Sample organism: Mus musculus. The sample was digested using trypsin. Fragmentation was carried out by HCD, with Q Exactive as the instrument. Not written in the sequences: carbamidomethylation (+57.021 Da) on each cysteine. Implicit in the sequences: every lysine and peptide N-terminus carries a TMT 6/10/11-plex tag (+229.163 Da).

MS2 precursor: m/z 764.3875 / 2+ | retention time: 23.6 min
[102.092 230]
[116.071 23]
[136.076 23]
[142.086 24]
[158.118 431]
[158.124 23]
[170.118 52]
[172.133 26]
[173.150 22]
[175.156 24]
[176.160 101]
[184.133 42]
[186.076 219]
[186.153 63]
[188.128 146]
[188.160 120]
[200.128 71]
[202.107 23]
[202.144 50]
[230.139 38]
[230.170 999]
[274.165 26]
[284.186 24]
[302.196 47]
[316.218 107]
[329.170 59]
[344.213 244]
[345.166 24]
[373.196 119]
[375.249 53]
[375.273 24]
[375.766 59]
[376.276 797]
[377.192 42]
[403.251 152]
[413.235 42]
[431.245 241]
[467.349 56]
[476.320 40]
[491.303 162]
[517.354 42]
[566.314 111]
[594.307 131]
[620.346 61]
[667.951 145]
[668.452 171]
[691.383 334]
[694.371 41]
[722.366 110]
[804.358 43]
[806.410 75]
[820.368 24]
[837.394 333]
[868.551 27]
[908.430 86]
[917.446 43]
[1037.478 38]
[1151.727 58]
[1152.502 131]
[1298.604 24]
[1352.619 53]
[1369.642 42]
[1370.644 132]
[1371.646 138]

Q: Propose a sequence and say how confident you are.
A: NSYQDAEDK (confidence 99%)

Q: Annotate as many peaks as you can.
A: immonium Y 136.076, intact tag 230.170, a1 316.218, b1 344.213, y1 376.276, a2 403.251, b2-18 413.235, b2 431.245, y2 491.303, a3 566.314, b3 594.307, y3 620.346, y4 691.383, a4 694.371, b4 722.366, y5 806.410, b5-17 820.368, b5 837.394, b6 908.430, y6-17 917.446, b7 1037.478, b8 1152.502